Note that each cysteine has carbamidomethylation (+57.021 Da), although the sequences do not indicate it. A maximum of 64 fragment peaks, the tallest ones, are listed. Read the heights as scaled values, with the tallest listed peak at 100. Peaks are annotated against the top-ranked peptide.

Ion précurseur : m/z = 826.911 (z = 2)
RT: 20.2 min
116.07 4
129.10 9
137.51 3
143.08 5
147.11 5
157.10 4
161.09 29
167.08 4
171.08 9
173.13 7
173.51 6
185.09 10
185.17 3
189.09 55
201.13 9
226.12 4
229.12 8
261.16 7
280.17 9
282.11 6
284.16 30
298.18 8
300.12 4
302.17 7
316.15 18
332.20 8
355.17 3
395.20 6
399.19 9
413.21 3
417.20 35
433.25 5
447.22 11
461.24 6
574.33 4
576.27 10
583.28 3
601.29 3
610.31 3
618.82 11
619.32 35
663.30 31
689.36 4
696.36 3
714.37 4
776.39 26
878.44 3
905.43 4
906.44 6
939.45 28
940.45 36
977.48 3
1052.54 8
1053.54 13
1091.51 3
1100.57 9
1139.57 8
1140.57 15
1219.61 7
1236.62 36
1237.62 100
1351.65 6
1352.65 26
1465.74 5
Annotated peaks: 147.11 is y1 | 261.16 is y2 | 332.20 is y3 | 447.22 is y4 | 576.27 is y5 | 663.30 is y6 | 776.39 is y7 | 939.45 is y8 | 1052.54 is y9 | 1139.57 is y10 | 1236.62 is y11 | 618.82 is y11^2 | 1351.65 is y12 | 189.09 is b2 | 302.17 is b3 | 417.20 is b4 | 601.29 is b6 | 714.37 is b7 | 129.10 is y1-H2O | 171.08 is b2-H2O | 284.16 is b3-H2O | 399.19 is b4-H2O | 583.28 is b6-H2O | 696.36 is b7-H2O | 161.09 is a2 | 157.10 is internal PS-CO | 167.08 is internal PS-H2O | 173.13 is internal SL-CO | 185.09 is internal PS | 201.13 is internal SL | 229.12 is internal LD | 280.17 is internal PSL-H2O | 282.11 is internal DPS-H2O | 298.18 is internal PSL | 300.12 is internal DPS | 316.15 is internal SLD | 413.21 is internal SLDP | 461.24 is internal PSLY | 574.33 is internal PSLYL
Shortlist:
1. TSLDPSLYLSEDANK - very high, 99%
Modifications: none
Chemical formula: C71H113N17O28
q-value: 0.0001
From protein: Sulfite reductase [NADPH] subunit beta (MET5, P47169)
Residues: 401-415
Observed mass: 1651.807 Da

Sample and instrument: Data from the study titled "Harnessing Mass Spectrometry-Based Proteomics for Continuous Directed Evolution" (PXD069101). In terms of species, the sample is from Saccharomyces cerevisiae. Conditions of this sample: method: nano C18 LC, Orbitrap Fusion DDA, label-free. The peptides result from digestion with trypsin. Which fragmentation method? HCD.